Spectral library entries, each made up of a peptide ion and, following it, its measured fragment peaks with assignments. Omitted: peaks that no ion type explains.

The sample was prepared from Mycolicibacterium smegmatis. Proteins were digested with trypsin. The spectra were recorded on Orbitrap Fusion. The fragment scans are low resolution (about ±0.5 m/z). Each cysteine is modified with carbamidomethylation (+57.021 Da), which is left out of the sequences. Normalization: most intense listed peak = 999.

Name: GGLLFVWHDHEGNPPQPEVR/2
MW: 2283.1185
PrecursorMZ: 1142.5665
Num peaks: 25
175.14 406 y1+
228.16 241 b3+
274.09 179 y2+
313.26 211 a4+
341.26 338 b4+
385.25 121 y3-H2O+
460.27 140 a5+
488.38 218 b5+
500.34 426 y4+
587.33 269 b6+
725.34 229 y6+
756.52 114 y13++
822.45 999 y7+
823.55 243 y7+ iso1
849.34 234 y14++
899.04 385 y15++
993.50 289 y9+
994.55 153 y9+ iso1
1025.66 140 b9+
1122.60 208 y10+
1123.62 168 y10+ iso1
1133.77 271 prec-H2O++
1259.67 432 y11+
1260.66 177 y11+ iso1
1374.58 175 y12+
Chance of being right: 99%